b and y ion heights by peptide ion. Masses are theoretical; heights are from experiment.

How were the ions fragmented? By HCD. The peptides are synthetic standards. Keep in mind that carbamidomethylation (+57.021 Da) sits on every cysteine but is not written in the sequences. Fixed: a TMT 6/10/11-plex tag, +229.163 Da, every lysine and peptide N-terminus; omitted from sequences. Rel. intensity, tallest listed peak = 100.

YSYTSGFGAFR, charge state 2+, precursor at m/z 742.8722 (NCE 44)
175.119=100.00% <y1>
322.187=12.00% <y2>
393.234=50.98% <b1>
450.246=17.00% <y4>
480.266=48.00% <b2>
597.314=9.00% <y5>
643.329=32.01% <b3>
654.336=10.00% <y6>
741.368=21.00% <y7>
744.377=23.00% <b4>
831.409=18.99% <b5>
842.416=13.00% <y8>
888.430=52.00% <b6>
1005.479=14.00% <y9>
1035.499=11.00% <b7>
1092.511=52.98% <y10>
1163.557=5.00% <b9>
1310.625=8.00% <b10>

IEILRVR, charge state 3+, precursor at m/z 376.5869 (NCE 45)
175.119=100.00% <y1>
215.648=1.19% <y3 2+>
274.187=25.00% <y2>
328.732=7.14% <y5 2+>
343.254=64.31% <b1>
393.253=3.57% <y6 2+>
430.288=23.80% <y3>
472.297=64.31% <b2>
543.373=8.33% <y4>
585.381=4.76% <b3>
656.457=1.19% <y5>
785.499=2.38% <y6>

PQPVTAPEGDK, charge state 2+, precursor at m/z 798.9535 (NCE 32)
327.223=2.00% <b1>
376.276=87.01% <y1>
455.282=100.00% <b2>
491.303=5.00% <y2>
548.324=23.00% <y3>
552.334=4.00% <b3>
571.816=4.00% <y9 2+>
651.403=25.00% <b4>
752.450=23.00% <b5>
774.419=74.02% <y5>
823.488=43.99% <b6>
845.457=21.00% <y6>
946.504=27.00% <y7>
1045.573=3.00% <y8>
1049.583=10.00% <b8>
1142.625=54.00% <y9>
1221.631=27.00% <b10>

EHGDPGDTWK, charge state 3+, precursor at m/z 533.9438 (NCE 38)
248.639=18.01% <b2 2+>
277.150=7.00% <b3 2+>
281.681=2.00% <y2 2+>
332.205=2.00% <y3 2+>
334.664=83.01% <b4 2+>
359.213=22.00% <b1>
376.276=99.02% <y1>
383.190=6.00% <b5 2+>
411.701=9.00% <b6 2+>
466.756=12.00% <y6 2+>
469.214=22.00% <b7 2+>
496.272=14.00% <b2>
553.293=13.00% <b3>
562.355=60.99% <y2>
663.403=32.01% <y3>
668.320=100.00% <b4>
778.430=16.00% <y4>
822.394=3.00% <b6>
835.451=17.00% <y5>
932.504=8.00% <y6>
937.421=6.00% <b7>
1038.469=3.00% <b8>

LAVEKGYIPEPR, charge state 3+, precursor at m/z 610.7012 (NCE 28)
175.119=4.00% <y1>
272.172=96.00% <y2>
343.254=4.00% <b1>
414.291=2.00% <b2>
498.267=2.00% <y4>
500.334=3.00% <b5 2+>
513.360=1.00% <b3>
528.845=2.00% <b6 2+>
594.851=5.00% <y8 2+>
610.376=100.00% <b7 2+>
659.372=1.00% <y9 2+>
666.918=21.00% <b8 2+>
708.906=1.00% <y10 2+>
744.425=4.00% <y11 2+>
779.966=64.01% <b10 2+>

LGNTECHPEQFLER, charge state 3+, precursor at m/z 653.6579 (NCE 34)
175.119=23.00% <y1>
304.162=3.00% <y2>
343.254=5.00% <b1>
400.276=2.00% <b2>
417.246=3.00% <y3>
459.738=14.00% <y7 2+>
514.319=10.00% <b3>
521.253=9.00% <b7 2+>
528.267=6.00% <y8 2+>
564.314=6.00% <y4>
569.779=1.00% <b8 2+>
608.282=4.00% <y9 2+>
615.366=11.00% <b4>
634.301=8.00% <b9 2+>
692.373=16.00% <y5>
698.330=6.00% <b10 2+>
744.409=37.99% <b5>
771.864=5.00% <b11 2+>
808.860=1.00% <y13 2+>
821.415=15.00% <y6>
828.406=3.00% <b12 2+>
892.927=3.00% <b13 2+>
904.440=45.00% <b6>
918.468=100.00% <y7>
1041.499=10.00% <b7>
1055.527=6.00% <y8>
1215.557=3.00% <y9>